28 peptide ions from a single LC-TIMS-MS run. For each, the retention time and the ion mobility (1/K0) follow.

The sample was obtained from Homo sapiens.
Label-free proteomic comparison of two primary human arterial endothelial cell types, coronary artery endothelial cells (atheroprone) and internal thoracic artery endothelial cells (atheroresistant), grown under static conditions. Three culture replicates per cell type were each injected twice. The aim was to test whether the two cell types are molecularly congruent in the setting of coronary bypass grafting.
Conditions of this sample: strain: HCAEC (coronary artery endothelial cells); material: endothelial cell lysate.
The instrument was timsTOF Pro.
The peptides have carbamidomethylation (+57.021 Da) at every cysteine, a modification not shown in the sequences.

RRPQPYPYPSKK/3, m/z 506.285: 7.6 min, 1/K0 0.868
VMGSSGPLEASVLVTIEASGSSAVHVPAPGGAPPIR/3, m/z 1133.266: 41.0 min, 1/K0 1.269
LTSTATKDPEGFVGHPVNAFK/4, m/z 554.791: 20.5 min, 1/K0 0.915
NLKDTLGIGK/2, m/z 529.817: 16.1 min, 1/K0 0.907
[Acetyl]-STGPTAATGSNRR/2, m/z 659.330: 7.5 min, 1/K0 0.999
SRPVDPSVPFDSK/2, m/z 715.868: 15.9 min, 1/K0 1.009
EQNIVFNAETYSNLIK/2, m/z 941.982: 33.9 min, 1/K0 1.176
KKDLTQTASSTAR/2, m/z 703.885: 6.7 min, 1/K0 0.981
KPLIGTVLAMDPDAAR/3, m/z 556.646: 29.0 min, 1/K0 0.898
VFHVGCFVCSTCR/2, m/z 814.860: 21.6 min, 1/K0 1.081
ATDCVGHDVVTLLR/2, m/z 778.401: 24.6 min, 1/K0 1.122
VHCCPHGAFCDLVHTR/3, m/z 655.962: 15.2 min, 1/K0 0.953
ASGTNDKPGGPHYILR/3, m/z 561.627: 11.6 min, 1/K0 0.872
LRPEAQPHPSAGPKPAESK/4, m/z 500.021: 7.8 min, 1/K0 0.897
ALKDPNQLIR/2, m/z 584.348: 17.5 min, 1/K0 0.973
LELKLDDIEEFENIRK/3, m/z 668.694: 32.6 min, 1/K0 0.950
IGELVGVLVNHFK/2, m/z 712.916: 34.5 min, 1/K0 1.092
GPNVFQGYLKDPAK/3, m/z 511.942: 23.0 min, 1/K0 0.858
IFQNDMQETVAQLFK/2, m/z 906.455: 39.1 min, 1/K0 1.171
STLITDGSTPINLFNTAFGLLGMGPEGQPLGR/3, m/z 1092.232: 47.2 min, 1/K0 1.163
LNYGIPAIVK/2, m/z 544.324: 27.2 min, 1/K0 0.911
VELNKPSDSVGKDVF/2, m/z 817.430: 20.3 min, 1/K0 1.092
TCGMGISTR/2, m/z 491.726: 10.8 min, 1/K0 0.857
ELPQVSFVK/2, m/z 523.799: 24.1 min, 1/K0 0.875
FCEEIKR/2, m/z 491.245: 9.5 min, 1/K0 0.859
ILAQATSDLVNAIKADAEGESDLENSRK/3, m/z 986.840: 35.1 min, 1/K0 1.253
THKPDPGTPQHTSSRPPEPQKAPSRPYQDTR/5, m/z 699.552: 8.5 min, 1/K0 0.994
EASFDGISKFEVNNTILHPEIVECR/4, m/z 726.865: 32.9 min, 1/K0 1.006